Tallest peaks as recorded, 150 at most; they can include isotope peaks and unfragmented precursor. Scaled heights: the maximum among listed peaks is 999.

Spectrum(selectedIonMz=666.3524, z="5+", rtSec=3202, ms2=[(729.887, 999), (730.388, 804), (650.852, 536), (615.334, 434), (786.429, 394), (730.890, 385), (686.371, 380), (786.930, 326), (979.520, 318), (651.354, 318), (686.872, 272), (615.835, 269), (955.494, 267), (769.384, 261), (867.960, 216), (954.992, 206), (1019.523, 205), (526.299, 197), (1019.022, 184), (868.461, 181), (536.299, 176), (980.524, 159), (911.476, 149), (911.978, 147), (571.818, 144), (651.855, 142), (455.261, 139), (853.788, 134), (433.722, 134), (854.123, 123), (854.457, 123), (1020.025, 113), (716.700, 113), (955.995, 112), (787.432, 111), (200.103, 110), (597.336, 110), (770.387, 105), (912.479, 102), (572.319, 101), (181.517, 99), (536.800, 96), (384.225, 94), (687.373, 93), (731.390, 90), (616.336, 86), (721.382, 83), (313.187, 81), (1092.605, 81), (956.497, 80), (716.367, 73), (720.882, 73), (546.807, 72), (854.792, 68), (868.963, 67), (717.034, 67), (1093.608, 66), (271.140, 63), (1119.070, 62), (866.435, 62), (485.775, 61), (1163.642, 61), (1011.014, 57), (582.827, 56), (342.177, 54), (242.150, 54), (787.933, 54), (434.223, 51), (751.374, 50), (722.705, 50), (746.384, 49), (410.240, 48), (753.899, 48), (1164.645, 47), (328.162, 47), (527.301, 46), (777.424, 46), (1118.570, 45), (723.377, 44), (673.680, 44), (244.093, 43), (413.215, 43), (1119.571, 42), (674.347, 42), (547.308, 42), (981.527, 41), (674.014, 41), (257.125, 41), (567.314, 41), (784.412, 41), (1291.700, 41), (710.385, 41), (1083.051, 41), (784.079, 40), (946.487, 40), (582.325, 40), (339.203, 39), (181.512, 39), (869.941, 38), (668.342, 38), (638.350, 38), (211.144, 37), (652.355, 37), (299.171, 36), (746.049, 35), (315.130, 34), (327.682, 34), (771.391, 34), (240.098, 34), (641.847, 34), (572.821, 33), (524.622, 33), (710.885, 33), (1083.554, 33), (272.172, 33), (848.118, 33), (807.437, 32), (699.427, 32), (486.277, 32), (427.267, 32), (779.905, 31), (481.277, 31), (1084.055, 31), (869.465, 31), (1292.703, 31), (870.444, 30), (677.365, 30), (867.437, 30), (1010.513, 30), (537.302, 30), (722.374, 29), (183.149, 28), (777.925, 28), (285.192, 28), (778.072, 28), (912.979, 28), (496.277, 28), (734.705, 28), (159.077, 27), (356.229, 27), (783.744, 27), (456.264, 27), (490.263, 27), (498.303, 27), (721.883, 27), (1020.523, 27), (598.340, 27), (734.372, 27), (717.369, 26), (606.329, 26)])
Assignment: LGAAAAAAGDPLLAQQSSYLSAASATAAEALSRPR - 99%
PTMs: none
Molecular formula: C142H235N43O49
Intensity explained: 87%
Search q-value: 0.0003
Neutral mass: 3326.726 Da
Order not fixed by the main ion series: L1-A3, G9-D10, A27-E29, A30-R33, P34-R35
What each peak is:
272.172	y2
699.427	y6
485.775	y9^2+
536.299	y10^2+
571.818	y11^2+
615.334	y12^2+
650.852	y13^2+
686.371	y14^2+
729.887	y15^2+
786.429	y16^2+
524.622	y16^3+
867.960	y17^2+
911.476	y18^2+
954.992	y19^2+
1019.022	y20^2+
1083.051	y21^2+
722.374	y21^3+
1118.570	y22^2+
746.049	y22^3+
783.744	y23^3+
853.788	y25^3+
242.150	b3
313.187	b4
384.225	b5
455.261	b6
526.299	b7
597.336	b8
769.384	b10
866.435	b11
979.520	b12
1092.605	b13
1163.642	b14
1291.700	b15
606.329	y12-H2O^2+
641.847	y13-H2O^2+
677.365	y14-H2O^2+
720.882	y15-H2O^2+
777.424	y16-H2O^2+
946.487	y19-NH3^2+
1010.513	y20-NH3^2+
751.374	b10-H2O
285.192	a4
356.229	a5
427.267	a6
498.303	a7
159.077	int SA
183.149	int PL-CO
200.103	int AQ
211.144	int PL
244.093	int AGD
257.125	int QQ
271.140	int GAAA
315.130	int AAGD
328.162	int AQQ
456.264	b6 isotope
486.277	y9^2+ isotope
527.301	b7 isotope
536.800	y10^2+ isotope
537.302	y10^2+ 2nd isotope
572.319	y11^2+ isotope
572.821	y11^2+ 2nd isotope
598.340	b8 isotope
615.835	y12^2+ isotope
616.336	y12^2+ 2nd isotope
651.354	y13^2+ isotope
651.855	y13^2+ 2nd isotope
652.355	y13^2+ 3rd isotope
686.872	y14^2+ isotope
687.373	y14^2+ 2nd isotope
721.382	y15-H2O^2+ isotope
721.883	y15-H2O^2+ 2nd isotope
722.705	y21^3+ isotope
730.388	y15^2+ isotope
730.890	y15^2+ 2nd isotope
731.390	y15^2+ 3rd isotope
746.384	y22^3+ isotope
770.387	b10 isotope
771.391	b10 2nd isotope
777.925	y16-H2O^2+ isotope
784.079	y23^3+ isotope
784.412	y23^3+ 2nd isotope
786.930	y16^2+ isotope
787.432	y16^2+ 2nd isotope
787.933	y16^2+ 3rd isotope
854.123	y25^3+ isotope
854.457	y25^3+ 2nd isotope
854.792	y25^3+ 3rd isotope
867.437	b11 isotope
868.461	y17^2+ isotope
868.963	y17^2+ 2nd isotope
869.465	y17^2+ 3rd isotope
911.978	y18^2+ isotope
912.479	y18^2+ 2nd isotope
912.979	y18^2+ 3rd isotope
955.494	y19^2+ isotope
955.995	y19^2+ 2nd isotope
956.497	y19^2+ 3rd isotope
980.524	b12 isotope
981.527	b12 2nd isotope
1011.014	y20-NH3^2+ isotope
1019.523	y20^2+ isotope
1020.025	y20^2+ 2nd isotope
1020.523	y20^2+ 3rd isotope
1083.554	y21^2+ isotope
1084.055	y21^2+ 2nd isotope
1093.608	b13 isotope
1119.070	y22^2+ isotope
1119.571	y22^2+ 2nd isotope
1164.645	b14 isotope
1292.703	b15 isotope

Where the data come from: The biological source of the sample is Chlamydomonas reinhardtii. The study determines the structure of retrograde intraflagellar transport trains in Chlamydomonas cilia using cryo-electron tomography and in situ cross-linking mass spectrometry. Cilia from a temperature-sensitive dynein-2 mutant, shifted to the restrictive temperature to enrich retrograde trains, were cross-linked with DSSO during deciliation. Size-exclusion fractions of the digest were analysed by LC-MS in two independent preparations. Digestion was done with trypsin. Recorded on Orbitrap Eclipse.